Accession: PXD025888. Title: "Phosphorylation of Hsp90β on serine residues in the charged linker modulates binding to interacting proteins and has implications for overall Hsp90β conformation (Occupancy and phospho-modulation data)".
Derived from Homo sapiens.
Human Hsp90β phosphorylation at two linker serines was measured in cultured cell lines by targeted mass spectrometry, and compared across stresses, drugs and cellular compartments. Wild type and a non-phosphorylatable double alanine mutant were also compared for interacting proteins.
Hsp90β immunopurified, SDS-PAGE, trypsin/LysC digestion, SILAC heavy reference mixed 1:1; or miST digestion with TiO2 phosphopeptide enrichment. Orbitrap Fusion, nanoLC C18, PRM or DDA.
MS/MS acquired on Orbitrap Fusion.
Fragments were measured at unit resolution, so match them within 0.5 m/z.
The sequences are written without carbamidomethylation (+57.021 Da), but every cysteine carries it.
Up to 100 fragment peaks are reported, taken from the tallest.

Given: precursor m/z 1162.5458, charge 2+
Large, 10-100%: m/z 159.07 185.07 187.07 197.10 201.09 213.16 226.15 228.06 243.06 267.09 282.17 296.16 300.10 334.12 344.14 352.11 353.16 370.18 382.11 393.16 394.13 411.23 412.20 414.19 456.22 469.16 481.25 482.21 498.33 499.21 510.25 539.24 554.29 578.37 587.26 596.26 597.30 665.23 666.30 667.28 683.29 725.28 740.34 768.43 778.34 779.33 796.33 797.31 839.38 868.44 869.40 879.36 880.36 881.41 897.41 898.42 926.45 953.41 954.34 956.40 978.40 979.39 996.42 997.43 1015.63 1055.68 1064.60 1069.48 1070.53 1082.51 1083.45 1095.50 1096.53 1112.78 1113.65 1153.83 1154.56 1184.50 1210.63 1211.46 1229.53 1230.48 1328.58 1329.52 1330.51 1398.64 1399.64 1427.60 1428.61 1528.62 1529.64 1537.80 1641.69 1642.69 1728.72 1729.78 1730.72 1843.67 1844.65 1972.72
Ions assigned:
m/z 185.07: y1
m/z 411.23: y3
m/z 539.24: y4
m/z 725.28: y5
m/z 839.38: y6
m/z 953.41: y7
m/z 1082.51: y8
m/z 1229.53: y9
m/z 1328.58: y10
m/z 1427.60: y11
m/z 1528.62: y12
m/z 1641.69: y13
m/z 1728.72: y14
m/z 1055.68: y17(2+)
m/z 352.11: b3
m/z 481.25: b4
m/z 596.26: b5
m/z 683.29: b6
m/z 796.33: b7
m/z 897.41: b8
m/z 996.42: b9
m/z 1095.50: b10
m/z 296.16: y2-H2O
m/z 393.16: y3-H2O
m/z 394.13: y3-NH3
m/z 197.10: b2-H2O
m/z 334.12: b3-H2O
m/z 665.23: b6-H2O
m/z 778.34: b7-H2O
m/z 879.36: b8-H2O
m/z 978.40: b9-H2O
m/z 187.07: a2
m/z 1153.83: parent-H2O(2+)
m/z 159.07: imm W
m/z 353.16: b3 isotope
m/z 412.20: y3 isotope
m/z 482.21: b4 isotope
m/z 597.30: b5 isotope
m/z 666.30: b6-H2O isotope
m/z 880.36: b8-H2O isotope
m/z 954.34: y7 isotope
m/z 979.39: b9-H2O isotope
m/z 1083.45: y8 isotope
m/z 1096.53: b10 isotope
m/z 1230.48: y9 isotope
m/z 1329.52: y10 isotope
m/z 1428.61: y11 isotope
m/z 1529.64: y12 isotope
m/z 1642.69: y13 isotope
m/z 1729.78: y14 isotope
Candidates, best first:
- DVHEDSLTVVFENNWQPER(+10.01) (99%)
Elemental formula: C95[13C]6H148N24[15N]4O35 | Monoisotopic mass: 2323.0745 Da | Error: +1.1 ppm | Explained intensity: 65% | Bonds covered: 16 of 18 | Organism: Homo sapiens | Precursor neutral mass: 2323.077 Da